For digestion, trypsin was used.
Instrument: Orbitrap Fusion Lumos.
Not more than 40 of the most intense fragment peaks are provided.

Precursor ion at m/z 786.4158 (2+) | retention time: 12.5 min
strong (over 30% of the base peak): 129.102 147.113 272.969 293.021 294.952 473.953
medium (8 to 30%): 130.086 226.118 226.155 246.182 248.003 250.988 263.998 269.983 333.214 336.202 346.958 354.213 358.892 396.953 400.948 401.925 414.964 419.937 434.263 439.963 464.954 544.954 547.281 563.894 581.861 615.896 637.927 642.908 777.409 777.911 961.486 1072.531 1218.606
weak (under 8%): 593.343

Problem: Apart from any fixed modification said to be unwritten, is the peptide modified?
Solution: Negative.

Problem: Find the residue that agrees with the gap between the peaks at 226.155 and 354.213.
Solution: The residue matching the gap of 128.058 is glutamine (Q), residue mass 128.059.

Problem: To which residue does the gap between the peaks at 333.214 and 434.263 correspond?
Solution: The interval measures 101.049 and matches threonine (T), residue mass 101.048.

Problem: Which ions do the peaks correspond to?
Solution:
y1 +K 147.113
y2 +V 246.182
y3 +S 333.214
y4 +T 434.263
y9 961.486
y11 +KE 1218.606
b2 +KP 226.155
b3 +Q 354.213
y1-H2O 129.102
y1-NH3 130.086
y10-H2O 1072.531
b3-H2O 336.202
b5-H2O 593.343
parent-H2O^2 777.409
parent-NH3^2 777.911

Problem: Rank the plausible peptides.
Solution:
1. KPQKEPTAEETSVK [98%]

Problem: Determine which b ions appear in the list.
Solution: b2 and b3.